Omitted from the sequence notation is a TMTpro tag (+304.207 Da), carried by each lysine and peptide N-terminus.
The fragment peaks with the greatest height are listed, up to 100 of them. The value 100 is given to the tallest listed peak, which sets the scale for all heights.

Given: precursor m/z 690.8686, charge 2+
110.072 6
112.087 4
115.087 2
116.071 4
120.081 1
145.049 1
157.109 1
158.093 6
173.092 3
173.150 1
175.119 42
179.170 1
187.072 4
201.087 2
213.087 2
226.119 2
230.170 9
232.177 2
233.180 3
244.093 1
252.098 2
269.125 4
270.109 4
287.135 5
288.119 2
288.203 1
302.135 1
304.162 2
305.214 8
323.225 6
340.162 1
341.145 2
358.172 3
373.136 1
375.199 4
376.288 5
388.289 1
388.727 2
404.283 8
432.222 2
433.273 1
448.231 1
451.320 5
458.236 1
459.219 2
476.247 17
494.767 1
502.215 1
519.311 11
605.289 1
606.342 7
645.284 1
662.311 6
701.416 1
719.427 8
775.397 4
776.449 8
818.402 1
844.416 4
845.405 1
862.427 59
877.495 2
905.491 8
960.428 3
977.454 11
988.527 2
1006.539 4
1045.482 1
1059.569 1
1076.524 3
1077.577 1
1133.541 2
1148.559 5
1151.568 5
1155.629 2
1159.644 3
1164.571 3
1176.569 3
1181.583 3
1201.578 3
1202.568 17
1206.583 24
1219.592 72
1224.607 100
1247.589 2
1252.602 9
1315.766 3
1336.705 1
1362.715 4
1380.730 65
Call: VN(+0.98)SLGETAER, very high
Precursor error: +0.7 ppm | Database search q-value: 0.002 | Source protein: Spectrin alpha chain, non-erythrocytic 1 (SPTAN1, Q13813) | Position in protein: 1289-1298 | Species: Homo sapiens | Order not shown by the fragments: none
Peak annotations: 112.087 (immonium R-NH3); 157.109 (y(1)-H2O); 158.093 (y(1)-NH3); 175.119 (y(1)); 270.109 (int. GET-H2O); 287.135 (y(2)-NH3); 288.119 (int. GET); 302.135 (int. ETA); 304.162 (y(2)); 305.214 (tag ion); 358.172 (y(3)-NH3); 375.199 (y(3)); 376.288 (a(1)); 404.283 (b(1)); 458.236 (y(4)-H2O); 459.219 (y(4)-NH3); 476.247 (y(4)); 519.311 (b(2)); 605.289 (y(5)); 606.342 (b(3)); 645.284 (y(6)-NH3); 662.311 (y(6)); 701.416 (b(4)-H2O); 719.427 (b(4)); 775.397 (y(7)); 776.449 (b(5)); 844.416 (y(8)-H2O); 845.405 (y(8)-NH3); 862.427 (y(8)); 877.495 (a(6)); 905.491 (b(6)); 960.428 (y(9)-NH3); 977.454 (y(9)); 988.527 (b(7)-H2O); 1006.539 (b(7)); 1059.569 (b(8)-H2O); 1077.577 (b(8)); 1380.730 (p)

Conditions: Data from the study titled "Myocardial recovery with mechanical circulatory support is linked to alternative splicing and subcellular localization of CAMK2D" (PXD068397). Sample origin: Homo sapiens. Proteins were digested with trypsin. Instrument of acquisition: Q Exactive HF-X. Charge deconvolution was applied to those fragments whose charge was readable.